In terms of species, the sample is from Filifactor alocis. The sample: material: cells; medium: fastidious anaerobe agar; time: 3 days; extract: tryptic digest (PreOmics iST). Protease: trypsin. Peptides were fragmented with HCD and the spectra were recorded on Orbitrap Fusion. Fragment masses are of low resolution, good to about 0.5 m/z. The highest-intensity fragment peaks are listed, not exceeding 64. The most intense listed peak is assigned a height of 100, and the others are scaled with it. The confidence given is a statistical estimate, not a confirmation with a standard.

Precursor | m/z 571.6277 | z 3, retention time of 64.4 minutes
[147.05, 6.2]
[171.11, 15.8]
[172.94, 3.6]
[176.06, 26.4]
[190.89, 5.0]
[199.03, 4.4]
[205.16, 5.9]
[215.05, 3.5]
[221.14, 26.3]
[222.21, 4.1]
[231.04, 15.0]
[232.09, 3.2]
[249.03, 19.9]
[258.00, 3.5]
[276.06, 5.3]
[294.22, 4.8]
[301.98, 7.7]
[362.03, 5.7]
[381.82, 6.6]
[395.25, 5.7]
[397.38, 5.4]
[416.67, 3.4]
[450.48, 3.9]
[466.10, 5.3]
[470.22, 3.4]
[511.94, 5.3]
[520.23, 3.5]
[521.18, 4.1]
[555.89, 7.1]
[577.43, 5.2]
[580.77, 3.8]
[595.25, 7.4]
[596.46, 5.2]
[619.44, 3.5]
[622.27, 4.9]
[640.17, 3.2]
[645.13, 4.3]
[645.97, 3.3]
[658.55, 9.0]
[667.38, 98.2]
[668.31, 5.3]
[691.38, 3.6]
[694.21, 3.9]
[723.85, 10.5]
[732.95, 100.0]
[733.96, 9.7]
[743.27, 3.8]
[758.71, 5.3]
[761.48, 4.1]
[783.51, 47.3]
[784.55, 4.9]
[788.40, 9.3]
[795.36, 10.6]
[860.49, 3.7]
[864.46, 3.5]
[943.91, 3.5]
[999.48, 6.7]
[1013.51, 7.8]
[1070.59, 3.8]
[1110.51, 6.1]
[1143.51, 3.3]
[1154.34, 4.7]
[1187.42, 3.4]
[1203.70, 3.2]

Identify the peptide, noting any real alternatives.
FTMPARDVTVEATFK
Match probability: 0.99

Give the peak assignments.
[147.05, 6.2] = y1
[171.11, 15.8] = ?
[172.94, 3.6] = ?
[176.06, 26.4] = ?
[190.89, 5.0] = ?
[199.03, 4.4] = ?
[205.16, 5.9] = ?
[215.05, 3.5] = ?
[221.14, 26.3] = a2
[222.21, 4.1] = ?
[231.04, 15.0] = b2-H2O
[232.09, 3.2] = ?
[249.03, 19.9] = b2
[258.00, 3.5] = ?
[276.06, 5.3] = ?
[294.22, 4.8] = y2
[301.98, 7.7] = ?
[362.03, 5.7] = ?
[381.82, 6.6] = ?
[395.25, 5.7] = y3
[397.38, 5.4] = ?
[416.67, 3.4] = ?
[450.48, 3.9] = ?
[466.10, 5.3] = ?
[470.22, 3.4] = ?
[511.94, 5.3] = ?
[520.23, 3.5] = a5
[521.18, 4.1] = ?
[555.89, 7.1] = ?
[577.43, 5.2] = ?
[580.77, 3.8] = ?
[595.25, 7.4] = y5
[596.46, 5.2] = ?
[619.44, 3.5] = ?
[622.27, 4.9] = ?
[640.17, 3.2] = ?
[645.13, 4.3] = ?
[645.97, 3.3] = ?
[658.55, 9.0] = y12-H2O(2+)
[667.38, 98.2] = y12(2+)
[668.31, 5.3] = ?
[691.38, 3.6] = ?
[694.21, 3.9] = ?
[723.85, 10.5] = y13-H2O(2+)
[732.95, 100.0] = y13(2+)
[733.96, 9.7] = ?
[743.27, 3.8] = ?
[758.71, 5.3] = ?
[761.48, 4.1] = ?
[783.51, 47.3] = y14(2+)
[784.55, 4.9] = ?
[788.40, 9.3] = ?
[795.36, 10.6] = y7
[860.49, 3.7] = ?
[864.46, 3.5] = ?
[943.91, 3.5] = ?
[999.48, 6.7] = ?
[1013.51, 7.8] = ?
[1070.59, 3.8] = ?
[1110.51, 6.1] = ?
[1143.51, 3.3] = ?
[1154.34, 4.7] = ?
[1187.42, 3.4] = ?
[1203.70, 3.2] = ?